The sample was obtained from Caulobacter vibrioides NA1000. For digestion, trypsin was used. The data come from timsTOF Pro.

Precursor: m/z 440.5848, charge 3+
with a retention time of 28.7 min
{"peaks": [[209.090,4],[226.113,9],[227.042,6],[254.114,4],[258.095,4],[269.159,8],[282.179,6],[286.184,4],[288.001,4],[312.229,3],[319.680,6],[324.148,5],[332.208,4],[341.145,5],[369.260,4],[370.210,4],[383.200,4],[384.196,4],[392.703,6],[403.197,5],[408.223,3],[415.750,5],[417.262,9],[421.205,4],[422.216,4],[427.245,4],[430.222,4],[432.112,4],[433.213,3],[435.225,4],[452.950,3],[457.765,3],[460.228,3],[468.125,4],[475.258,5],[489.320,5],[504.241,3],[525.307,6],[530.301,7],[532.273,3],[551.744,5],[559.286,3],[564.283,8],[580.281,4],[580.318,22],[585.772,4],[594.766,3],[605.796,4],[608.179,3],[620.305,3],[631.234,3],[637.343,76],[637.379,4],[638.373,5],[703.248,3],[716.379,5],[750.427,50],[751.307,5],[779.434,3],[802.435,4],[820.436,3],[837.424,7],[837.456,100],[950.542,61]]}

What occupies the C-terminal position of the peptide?
Arginine, written R.

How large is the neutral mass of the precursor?
First m/z − 1.00728, then × 3: 1318.733 Da.

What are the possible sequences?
{"GNVVLSLGYNKR": 0.99}

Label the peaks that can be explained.
417.262 is y3+; 580.318 is y4+; 637.343 is y5+; 750.427 is y6+; 837.456 is y7+; 950.542 is y8+; 525.307 is y9++; 370.210 is b4+; 286.184 is y2-NH3+; 620.305 is y5-NH3+; 820.436 is y7-NH3+; 254.114 is b3-NH3+; 312.229 is internal VVL

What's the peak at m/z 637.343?
mz=637.343; ion=y5+; description=the last 5 residues (GYNKR), charge 1+

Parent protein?
TonB-dependent receptor (CCNA_02910, A0A0H3CBS1), residues 207 to 218.